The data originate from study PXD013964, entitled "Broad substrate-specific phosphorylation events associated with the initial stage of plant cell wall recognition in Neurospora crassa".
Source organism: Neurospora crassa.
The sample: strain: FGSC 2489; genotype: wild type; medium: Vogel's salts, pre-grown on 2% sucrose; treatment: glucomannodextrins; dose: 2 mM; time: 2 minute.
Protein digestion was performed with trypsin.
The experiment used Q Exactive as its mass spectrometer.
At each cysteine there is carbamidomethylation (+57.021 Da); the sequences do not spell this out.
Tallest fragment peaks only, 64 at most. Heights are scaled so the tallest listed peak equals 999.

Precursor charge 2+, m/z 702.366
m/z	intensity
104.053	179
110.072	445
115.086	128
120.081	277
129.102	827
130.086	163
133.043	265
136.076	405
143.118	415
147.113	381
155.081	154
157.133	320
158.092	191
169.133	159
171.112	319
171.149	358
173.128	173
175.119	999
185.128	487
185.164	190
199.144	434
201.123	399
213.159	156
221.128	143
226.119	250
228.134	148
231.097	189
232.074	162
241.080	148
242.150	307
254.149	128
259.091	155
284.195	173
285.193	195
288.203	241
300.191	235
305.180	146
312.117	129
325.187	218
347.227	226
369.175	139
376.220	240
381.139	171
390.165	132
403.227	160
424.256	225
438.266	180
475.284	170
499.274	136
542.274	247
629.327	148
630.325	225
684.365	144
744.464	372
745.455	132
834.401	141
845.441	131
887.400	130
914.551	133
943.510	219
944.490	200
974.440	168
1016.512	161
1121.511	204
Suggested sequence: EEACAVGVLVAGTK
Assignment confidence: 0.99
PTMs: only the fixed ones
Calculated monoisotopic mass: 1402.7126 Da
Cleavages seen: 7 of 13
From protein: Translation machinery-associated protein 20 (NCU08678, Q7S8V7)
Species: Neurospora crassa
Identified fragments: 129.102 -> y1-H2O | 130.086 -> y1-NH3 | 133.043 -> imm. C(cam) | 147.113 -> y1 | 231.097 -> a2 | 241.080 -> b2-H2O | 259.091 -> b2 | 305.180 -> y3 | 312.117 -> b3-H2O | 376.220 -> y4 | 475.284 -> y5 | 629.327 -> y13-NH3²⁺ | 744.464 -> y8 | 914.551 -> y10